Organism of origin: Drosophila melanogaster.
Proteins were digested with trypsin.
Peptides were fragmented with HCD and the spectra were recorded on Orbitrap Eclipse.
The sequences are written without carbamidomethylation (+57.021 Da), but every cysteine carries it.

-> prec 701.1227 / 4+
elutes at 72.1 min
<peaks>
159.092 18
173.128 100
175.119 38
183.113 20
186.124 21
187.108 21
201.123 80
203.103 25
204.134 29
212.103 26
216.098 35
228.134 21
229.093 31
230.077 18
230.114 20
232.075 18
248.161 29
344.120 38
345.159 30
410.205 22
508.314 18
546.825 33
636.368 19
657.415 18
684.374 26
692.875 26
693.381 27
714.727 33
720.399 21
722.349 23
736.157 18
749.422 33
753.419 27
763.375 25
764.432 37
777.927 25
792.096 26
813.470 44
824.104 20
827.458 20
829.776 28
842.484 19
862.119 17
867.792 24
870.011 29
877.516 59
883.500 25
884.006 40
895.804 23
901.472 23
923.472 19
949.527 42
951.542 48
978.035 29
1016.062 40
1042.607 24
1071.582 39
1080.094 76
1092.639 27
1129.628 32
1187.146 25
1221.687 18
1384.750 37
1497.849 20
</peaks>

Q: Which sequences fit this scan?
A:
#1 VTNNDVQEYIKIYESKLQQFLTK | confident

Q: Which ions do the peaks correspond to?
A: 173.128 = a2; 201.123 = b2; 1080.094 = y17++; 877.516 = y7; 951.542 = y15++; 813.470 = y13++; 1016.062 = y16++; 1071.582 = y17-NH3++; 344.120 = internal NND; 1384.750 = y11; 764.432 = y6; 216.098 = internal TN; 749.422 = y12++; 546.825 = y9++; 1129.628 = y18++; 229.093 = internal NN; 870.011 = y14++; 248.161 = y2; 829.776 = y20+++; 693.381 = y11++ M+1; 1092.639 = y9; 753.419 = y18+++; 692.875 = y11++; 1187.146 = y19++; 867.792 = y21+++; 901.472 = y22+++; 228.134 = internal VQ; 720.399 = y17+++; 183.113 = b2-H2O; 636.368 = y5; 508.314 = y4; 230.077 = internal ND; 1221.687 = y10

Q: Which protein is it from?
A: Serrate RNA effector molecule homolog (Ars2, Q9V9K7), residues 753 to 775 (not unique: other genes encoding it, 1).

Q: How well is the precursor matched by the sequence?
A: m/z (calc) = 701.1235; error = -1.1 ppm.

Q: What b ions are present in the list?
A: b2.